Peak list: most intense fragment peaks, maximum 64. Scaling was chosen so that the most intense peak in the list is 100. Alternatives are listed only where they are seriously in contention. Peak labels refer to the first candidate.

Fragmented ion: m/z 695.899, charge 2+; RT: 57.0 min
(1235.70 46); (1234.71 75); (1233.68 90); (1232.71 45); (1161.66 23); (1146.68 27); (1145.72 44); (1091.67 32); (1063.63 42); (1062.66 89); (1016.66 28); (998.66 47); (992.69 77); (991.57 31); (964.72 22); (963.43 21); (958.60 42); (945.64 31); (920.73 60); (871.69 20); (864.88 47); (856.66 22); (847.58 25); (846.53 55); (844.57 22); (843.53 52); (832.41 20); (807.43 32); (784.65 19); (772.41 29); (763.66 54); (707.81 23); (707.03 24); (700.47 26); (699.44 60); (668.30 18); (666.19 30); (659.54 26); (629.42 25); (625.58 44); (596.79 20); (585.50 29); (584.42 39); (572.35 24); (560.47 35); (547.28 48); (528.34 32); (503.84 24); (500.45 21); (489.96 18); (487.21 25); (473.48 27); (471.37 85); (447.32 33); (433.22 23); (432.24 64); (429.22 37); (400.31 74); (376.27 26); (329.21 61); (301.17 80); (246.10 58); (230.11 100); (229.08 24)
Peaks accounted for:
m/z 246.10: y2
m/z 807.43: y7
m/z 991.57: y9
m/z 1062.66: y10
m/z 329.21: b1
m/z 400.31: b2
m/z 471.37: b3
m/z 584.42: b4
m/z 699.44: b5
m/z 846.53: b6
m/z 945.64: b7
m/z 1016.66: b8
m/z 1145.72: b9
m/z 229.08: y2-NH3
m/z 998.66: b8-H2O
m/z 301.17: a1
m/z 700.47: b5 iso1
m/z 847.58: b6 iso1
m/z 1063.63: y10 iso1
m/z 1146.68: b9 iso1
Peptide matches:
#1 [TMT6plex]-VAAIDFVAEAR (confidence 0.99)
PTMs: a TMT 6/10/11-plex tag on the N-terminus; Chemical formula: C60[13C]4H104N15[15N]O18; Bonds covered: 9 of 10; Measured neutral mass: 1389.783 Da; Order not shown by the fragments: A10-R11

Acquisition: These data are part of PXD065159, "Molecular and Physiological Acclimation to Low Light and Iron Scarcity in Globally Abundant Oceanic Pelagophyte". Origin (species): Pelagomonas calceolata. Sample details: strain: CCMP1756; material: cells; medium: Aquil synthetic seawater; mixed conditions: iron replete, deplete and resupply at high and low light, day and night, plus pooled reference; fraction: 9. Proteins were digested with trypsin. These are CID spectra acquired on LTQ Orbitrap Velos. MS2 resolution: low (0.5 m/z tolerance).